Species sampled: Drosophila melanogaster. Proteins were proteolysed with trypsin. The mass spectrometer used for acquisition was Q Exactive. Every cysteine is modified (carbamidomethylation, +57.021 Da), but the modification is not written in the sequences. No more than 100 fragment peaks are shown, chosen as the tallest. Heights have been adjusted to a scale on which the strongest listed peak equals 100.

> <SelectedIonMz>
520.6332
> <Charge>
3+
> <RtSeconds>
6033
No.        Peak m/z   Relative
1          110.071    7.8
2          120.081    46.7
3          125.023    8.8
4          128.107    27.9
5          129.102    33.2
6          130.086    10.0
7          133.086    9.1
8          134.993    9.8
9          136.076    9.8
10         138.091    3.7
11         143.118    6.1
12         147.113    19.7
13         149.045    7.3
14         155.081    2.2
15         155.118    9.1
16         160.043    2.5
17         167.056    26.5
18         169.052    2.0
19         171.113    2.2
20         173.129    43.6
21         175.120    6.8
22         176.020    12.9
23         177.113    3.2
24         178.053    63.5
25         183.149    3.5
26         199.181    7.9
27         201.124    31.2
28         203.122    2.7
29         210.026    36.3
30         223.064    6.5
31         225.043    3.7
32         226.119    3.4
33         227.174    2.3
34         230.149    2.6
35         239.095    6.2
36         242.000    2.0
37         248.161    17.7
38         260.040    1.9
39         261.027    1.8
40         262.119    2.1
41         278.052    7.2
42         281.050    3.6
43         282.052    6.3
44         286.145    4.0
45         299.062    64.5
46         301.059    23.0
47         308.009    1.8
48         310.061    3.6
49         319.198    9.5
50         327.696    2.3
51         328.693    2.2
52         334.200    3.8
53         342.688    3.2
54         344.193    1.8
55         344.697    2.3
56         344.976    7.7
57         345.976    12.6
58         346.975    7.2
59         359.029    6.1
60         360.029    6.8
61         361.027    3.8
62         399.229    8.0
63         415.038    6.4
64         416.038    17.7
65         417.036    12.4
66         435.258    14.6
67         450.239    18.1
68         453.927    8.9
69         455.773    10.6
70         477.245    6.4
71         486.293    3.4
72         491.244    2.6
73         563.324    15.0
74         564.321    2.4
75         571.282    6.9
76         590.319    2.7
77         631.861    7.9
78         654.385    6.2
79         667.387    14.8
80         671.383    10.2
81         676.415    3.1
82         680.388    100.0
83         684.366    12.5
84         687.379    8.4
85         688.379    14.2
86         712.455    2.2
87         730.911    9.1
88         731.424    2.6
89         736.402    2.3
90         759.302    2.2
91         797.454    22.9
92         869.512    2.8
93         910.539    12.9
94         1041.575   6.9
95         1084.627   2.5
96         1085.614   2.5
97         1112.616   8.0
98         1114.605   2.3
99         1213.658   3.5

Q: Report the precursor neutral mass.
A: It comes to 1558.878 Da, via (m/z − 1.00728) × 3.

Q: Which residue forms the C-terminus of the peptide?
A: Lysine (K)

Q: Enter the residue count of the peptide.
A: The peptide has 14 residues.

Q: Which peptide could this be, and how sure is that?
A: VTPSRTEIIIMATK (confident, 99%)

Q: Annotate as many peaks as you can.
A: y1-H2O at 129.10; y1-NH3 at 130.09; y1 at 147.11; a2 at 173.13; b2 at 201.12; y2-H2O at 230.15; y2 at 248.16; y3 at 319.20; y4 at 450.24; y12+++ at 453.93; y5 at 563.32; internal PSRTE at 571.28; y11++ at 631.86; y12-H2O++ at 671.38; y12++ at 680.39; internal PSRTEI at 684.37; y13++ at 730.91